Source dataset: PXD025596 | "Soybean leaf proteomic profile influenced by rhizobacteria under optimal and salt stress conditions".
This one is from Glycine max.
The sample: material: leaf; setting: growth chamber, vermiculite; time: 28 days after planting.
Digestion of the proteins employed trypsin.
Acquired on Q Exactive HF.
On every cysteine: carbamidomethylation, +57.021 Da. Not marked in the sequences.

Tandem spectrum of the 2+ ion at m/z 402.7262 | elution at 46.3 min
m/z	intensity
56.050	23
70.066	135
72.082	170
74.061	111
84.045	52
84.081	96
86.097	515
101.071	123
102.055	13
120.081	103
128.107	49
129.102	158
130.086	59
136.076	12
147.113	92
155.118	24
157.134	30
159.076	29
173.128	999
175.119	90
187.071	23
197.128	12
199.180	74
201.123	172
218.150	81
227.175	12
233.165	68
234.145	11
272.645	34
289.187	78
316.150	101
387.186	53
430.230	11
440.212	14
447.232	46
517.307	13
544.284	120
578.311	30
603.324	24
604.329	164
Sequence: TVSLDAAK, probability 99%
Modifications: none
Molecular formula: C34H61N9O13
Error: -1.3 ppm
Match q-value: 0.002
Neutral mass: 803.438 Da
Stretches of unproven order: T1-V2, S3-D5
Peaks accounted for: 147.113 is y1; 218.150 is y2; 289.187 is y3; 604.329 is y6; 201.123 is b2; 129.102 is y1-H2O; 130.086 is y1-NH3; 387.186 is y4-NH3; 74.061 is a1; 173.128 is a2; 159.076 is internal DA-CO; 187.071 is internal DA; 316.150 is internal SLD; 72.082 is imm V; 84.081 is imm K-NH3; 86.097 is imm L/I